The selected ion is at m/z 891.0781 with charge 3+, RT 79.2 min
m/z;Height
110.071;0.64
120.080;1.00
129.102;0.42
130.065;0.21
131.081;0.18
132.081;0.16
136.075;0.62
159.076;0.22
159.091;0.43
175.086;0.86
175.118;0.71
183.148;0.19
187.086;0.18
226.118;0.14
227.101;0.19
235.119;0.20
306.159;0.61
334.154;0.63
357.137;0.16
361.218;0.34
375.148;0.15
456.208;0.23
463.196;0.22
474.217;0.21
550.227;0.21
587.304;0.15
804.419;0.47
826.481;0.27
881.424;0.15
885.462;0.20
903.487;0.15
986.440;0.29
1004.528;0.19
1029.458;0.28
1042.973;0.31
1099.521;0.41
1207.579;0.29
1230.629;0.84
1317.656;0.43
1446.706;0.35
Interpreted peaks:
- 110.071: immonium H
- 120.080: immonium F
- 131.081: a2
- 159.076: b2
- 159.091: immonium W
- 175.118: y1
- 357.137: b4-H2O
- 375.148: b4
- 456.208: b5-H2O
- 474.217: b5
- 587.304: b6
- 986.440: y16 2+
- 1042.973: y17 2+
- 1099.521: y18 2+
- 1207.579: y10
Possible peptides:
1. SADTVIIFDSDWNPHQDLQAQDR, 90%
Modifications: none
Formula: C115H171N33O41
Calculated mass: 2670.2310 Da
Bond coverage: 7 of 22
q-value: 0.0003
Protein: SWI/SNF-related matrix-associated actin-dependent regulator of chromatin subfamily A member 4 (SMARCA4, P51532)
Location: 1167-1189
Measured neutral mass: 2670.212 Da
Cleavage: one end was not made by the enzyme
Order taken from the database: S1-A2, D3-T4, F8-N13, P14-D22

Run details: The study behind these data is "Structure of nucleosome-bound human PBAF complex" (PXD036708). This one is from Homo sapiens. The sample: strain: Expi293F; material: purified recombinant PBAF complex bound to acetylated nucleosome; treatment: DSS cross-linking with ADP-BeF3. Proteolytic enzyme: trypsin. Instrument: Q Exactive; fragmentation: HCD.